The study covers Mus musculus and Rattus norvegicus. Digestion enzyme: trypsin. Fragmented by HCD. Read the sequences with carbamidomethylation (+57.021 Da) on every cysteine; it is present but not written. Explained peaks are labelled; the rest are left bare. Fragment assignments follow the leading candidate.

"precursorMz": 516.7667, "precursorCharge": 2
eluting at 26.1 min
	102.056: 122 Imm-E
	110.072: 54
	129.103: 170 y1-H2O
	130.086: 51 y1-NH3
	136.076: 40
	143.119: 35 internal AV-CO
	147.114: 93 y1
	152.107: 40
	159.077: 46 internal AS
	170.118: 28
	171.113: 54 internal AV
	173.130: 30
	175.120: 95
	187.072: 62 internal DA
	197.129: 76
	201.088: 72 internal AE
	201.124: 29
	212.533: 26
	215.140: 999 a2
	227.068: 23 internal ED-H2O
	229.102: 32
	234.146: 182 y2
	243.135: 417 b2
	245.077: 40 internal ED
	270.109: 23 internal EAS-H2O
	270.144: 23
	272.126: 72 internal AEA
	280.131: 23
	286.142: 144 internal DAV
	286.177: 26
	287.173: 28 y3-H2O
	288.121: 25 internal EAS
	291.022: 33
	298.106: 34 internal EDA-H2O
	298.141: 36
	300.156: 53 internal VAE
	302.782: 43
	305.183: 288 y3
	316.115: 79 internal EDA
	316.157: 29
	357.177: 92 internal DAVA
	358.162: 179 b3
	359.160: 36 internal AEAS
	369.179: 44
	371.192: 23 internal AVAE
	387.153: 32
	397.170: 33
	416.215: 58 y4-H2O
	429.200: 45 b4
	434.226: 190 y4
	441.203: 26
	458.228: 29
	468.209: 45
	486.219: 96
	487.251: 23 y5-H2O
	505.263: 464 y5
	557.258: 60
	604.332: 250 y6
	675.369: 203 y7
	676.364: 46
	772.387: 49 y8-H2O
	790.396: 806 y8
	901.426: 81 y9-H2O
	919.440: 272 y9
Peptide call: LEDAVAEASK 99%
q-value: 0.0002
Protein: Serine/threonine-protein kinase MRCK beta (Cdc42bpb, Q7TT49)
Location: 633-642
Order not fixed by the main ion series: none